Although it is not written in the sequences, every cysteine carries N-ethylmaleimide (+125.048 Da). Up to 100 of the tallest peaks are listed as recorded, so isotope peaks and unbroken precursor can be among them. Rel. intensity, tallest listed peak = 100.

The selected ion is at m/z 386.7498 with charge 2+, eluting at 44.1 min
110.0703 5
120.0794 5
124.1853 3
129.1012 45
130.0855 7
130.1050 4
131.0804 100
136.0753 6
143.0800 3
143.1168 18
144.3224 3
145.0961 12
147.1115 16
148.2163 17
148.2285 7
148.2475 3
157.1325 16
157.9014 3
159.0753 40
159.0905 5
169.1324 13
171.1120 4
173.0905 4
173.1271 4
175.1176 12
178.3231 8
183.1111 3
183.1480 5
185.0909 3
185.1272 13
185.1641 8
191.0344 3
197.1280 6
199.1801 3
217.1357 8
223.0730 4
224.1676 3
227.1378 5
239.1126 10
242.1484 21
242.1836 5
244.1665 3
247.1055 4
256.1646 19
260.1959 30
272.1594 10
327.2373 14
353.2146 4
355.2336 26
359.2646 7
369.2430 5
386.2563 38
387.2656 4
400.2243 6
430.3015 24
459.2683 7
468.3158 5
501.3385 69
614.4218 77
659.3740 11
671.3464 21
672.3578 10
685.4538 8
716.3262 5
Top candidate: SALAAVIK
How sure: confident, 99%
Elemental formula: C35H65N9O10
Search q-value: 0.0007
Observed mass: 771.485 Da
Residues whose order the peaks leave open: none
Peak assignments: 147.1115 [y1] | 260.1959 [y2] | 359.2646 [y3] | 430.3015 [y4] | 501.3385 [y5] | 614.4218 [y6] | 685.4538 [y7] | 159.0753 [b2] | 272.1594 [b3] | 129.1012 [y1-H2O] | 130.0855 [y1-NH3] | 242.1836 [y2-H2O] | 131.0804 [a2] | 244.1665 [a3] | 143.0800 [internal-AA] | 143.1168 [internal-AV-CO] | 157.1325 [internal-AL-CO] | 171.1120 [internal-AV] | 185.1272 [internal-AL] | 242.1484 [internal-AAV] | 256.1646 [internal-ALA] | 355.2336 [internal-LAAV] | 130.1050 [y1-H2O 13C]

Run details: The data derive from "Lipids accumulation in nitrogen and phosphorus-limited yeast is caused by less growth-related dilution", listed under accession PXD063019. The study covers Yarrowia lipolytica and Rhodotorula toruloides. The sample: strain: IFO0880; material: cells; method: label-free data-dependent acquisition, Orbitrap Fusion Lumos. Peptides were produced with trypsin as the protease. Fragmentation | HCD.